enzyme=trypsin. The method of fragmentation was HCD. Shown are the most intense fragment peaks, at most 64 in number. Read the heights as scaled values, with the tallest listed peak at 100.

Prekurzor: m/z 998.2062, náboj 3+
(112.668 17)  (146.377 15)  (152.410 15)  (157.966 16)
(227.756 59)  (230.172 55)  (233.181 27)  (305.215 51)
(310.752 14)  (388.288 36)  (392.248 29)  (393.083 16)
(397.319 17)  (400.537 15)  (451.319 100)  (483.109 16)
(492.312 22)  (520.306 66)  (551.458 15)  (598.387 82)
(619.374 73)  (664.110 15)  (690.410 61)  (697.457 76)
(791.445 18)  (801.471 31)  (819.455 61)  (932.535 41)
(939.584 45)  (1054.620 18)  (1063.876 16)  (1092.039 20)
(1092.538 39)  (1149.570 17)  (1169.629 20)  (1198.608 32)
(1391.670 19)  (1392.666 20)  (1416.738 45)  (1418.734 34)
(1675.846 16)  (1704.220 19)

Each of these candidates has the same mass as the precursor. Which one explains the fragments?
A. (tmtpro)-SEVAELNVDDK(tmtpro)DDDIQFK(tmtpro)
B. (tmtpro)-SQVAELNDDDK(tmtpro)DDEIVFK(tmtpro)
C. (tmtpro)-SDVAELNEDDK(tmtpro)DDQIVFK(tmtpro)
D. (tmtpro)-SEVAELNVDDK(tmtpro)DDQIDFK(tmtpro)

(B)
Matched b and y ions: 3 for A, 15 for B, 6 for C and 3 for D.

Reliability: 99%
Ions assigned: 305.215 (cleaved tag); 392.248 (b1); 451.319 (y1); 492.312 (a2); 520.306 (b2); 598.387 (y2); 619.374 (b3); 690.410 (b4); 697.457 (y3); 801.471 (y8²⁺); 819.455 (b5); 932.535 (b6); 939.584 (y5); 1054.620 (y6); 1092.039 (b14²⁺); 1092.538 (b14²⁺ M+1); 1169.629 (y7); 1391.670 (b10); 1392.666 (b10 M+1)